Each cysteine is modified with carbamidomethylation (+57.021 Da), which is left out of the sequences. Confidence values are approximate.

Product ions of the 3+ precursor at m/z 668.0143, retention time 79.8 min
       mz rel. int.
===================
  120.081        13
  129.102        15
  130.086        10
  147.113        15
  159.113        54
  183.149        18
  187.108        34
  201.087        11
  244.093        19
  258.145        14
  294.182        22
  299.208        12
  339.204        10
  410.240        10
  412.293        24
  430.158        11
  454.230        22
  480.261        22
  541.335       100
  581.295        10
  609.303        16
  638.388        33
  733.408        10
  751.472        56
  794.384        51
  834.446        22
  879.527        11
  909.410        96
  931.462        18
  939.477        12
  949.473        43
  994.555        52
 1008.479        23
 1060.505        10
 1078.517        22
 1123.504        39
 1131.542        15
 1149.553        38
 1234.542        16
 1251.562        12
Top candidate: KAVIEPIQDVDGQEWFK
Probability correct: 99%
Also possible: none
Modified residues: none; Theoretical neutral mass: 2001.0207 Da; Matched intensity: 67%; Backbone bonds with an ion: 13 of 16; Measured neutral mass: 2001.021 Da; Order taken from the database: K1-V3, G12-Q13
Fragment assignments:
- b5, 541.335
- y7, 909.410
- b7, 751.472
- b9, 994.555
- y6, 794.384
- y9, 1123.504
- b6, 638.388
- b4, 412.293
- y8, 1008.479
- y3, 480.261
- internal PIQD, 454.230
- y2, 294.182
- internal QD, 244.093
- y10-NH3, 1234.542
- y4, 609.303
- y1-H2O, 129.102
- y1, 147.113
- imm(F), 120.081
- y10, 1251.562
- b3, 299.208
- b8, 879.527
- internal DGQE, 430.158
- internal PIQ, 339.204
- y1-NH3, 130.086

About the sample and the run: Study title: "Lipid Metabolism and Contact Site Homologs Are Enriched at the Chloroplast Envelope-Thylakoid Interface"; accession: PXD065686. The biological source of the sample is Lathyrus oleraceus. Experimental condition: material: chloroplast membrane fraction; extract: sucrose gradient membrane fraction, in-gel tryptic digest. Protease: trypsin. The mass spectrometer used for acquisition was Orbitrap Eclipse.